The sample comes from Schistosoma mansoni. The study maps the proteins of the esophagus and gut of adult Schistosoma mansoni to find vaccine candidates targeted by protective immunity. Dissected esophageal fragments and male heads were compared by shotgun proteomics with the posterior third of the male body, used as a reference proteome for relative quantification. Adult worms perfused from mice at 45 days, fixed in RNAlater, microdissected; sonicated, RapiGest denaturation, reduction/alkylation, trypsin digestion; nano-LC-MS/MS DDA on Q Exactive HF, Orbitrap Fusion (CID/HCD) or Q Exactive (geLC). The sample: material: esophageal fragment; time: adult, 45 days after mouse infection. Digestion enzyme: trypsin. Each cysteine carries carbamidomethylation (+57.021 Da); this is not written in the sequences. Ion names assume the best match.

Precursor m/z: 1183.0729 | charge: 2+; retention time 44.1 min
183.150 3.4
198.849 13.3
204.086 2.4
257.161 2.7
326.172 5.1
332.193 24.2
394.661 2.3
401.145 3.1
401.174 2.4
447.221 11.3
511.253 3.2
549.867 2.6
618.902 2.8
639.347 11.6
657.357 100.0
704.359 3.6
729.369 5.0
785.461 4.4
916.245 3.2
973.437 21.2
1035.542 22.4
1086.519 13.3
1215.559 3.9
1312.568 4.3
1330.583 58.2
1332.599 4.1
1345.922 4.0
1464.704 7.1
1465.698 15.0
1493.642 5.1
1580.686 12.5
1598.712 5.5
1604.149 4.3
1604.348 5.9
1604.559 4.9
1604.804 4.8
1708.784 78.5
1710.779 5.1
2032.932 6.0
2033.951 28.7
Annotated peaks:
m/z 332.193: y3
m/z 447.221: y4
m/z 657.357: y6
m/z 785.461: y7
m/z 1035.542: y9
m/z 973.437: b8
m/z 1215.559: b10
m/z 1330.583: b11
m/z 1493.642: b12
m/z 1580.686: b13
m/z 1708.784: b14
m/z 2033.951: b17
m/z 257.161: y2-H2O
m/z 639.347: y6-H2O
m/z 1312.568: b11-H2O
m/z 326.172: internal PID
m/z 511.253: internal PIDGQ
Top hit: EDFPNRVDELDYSKPIDGQK - highly likely
Explained intensity: 76%
Cleavages seen: 8 of 19
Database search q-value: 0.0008
Source protein: Succinate dehydrogenase [ubiquinone] flavoprotein subunit, mitochondrial (G4LY63)
Order taken from the database: E1-D8, E9-L10, P15-I16, G18-K20